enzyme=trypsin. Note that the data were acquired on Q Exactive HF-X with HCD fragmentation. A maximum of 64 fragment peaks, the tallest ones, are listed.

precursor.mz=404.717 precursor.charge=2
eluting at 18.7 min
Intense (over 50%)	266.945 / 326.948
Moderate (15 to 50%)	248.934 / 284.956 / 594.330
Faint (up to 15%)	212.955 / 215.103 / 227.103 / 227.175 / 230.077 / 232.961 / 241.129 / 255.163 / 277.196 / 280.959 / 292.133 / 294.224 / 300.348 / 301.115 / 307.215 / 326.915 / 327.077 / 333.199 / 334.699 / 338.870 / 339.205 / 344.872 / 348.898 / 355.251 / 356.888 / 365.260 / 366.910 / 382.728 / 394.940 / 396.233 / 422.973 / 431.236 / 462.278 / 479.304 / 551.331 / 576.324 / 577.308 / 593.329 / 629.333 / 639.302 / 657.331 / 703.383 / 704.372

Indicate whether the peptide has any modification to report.
Reportable modification: yes; a heavy SILAC label on R7.

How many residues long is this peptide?
Residue count: 7.

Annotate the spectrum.
y2	294.224
y3	365.260
y4	479.304
y5	594.330
b2	215.103
y2-NH3	277.196
y4-NH3	462.278
y5-H2O	576.324
y5-NH3	577.308

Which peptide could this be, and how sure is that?
* DVDNALR[Label:13C(6)] (prob. 99%)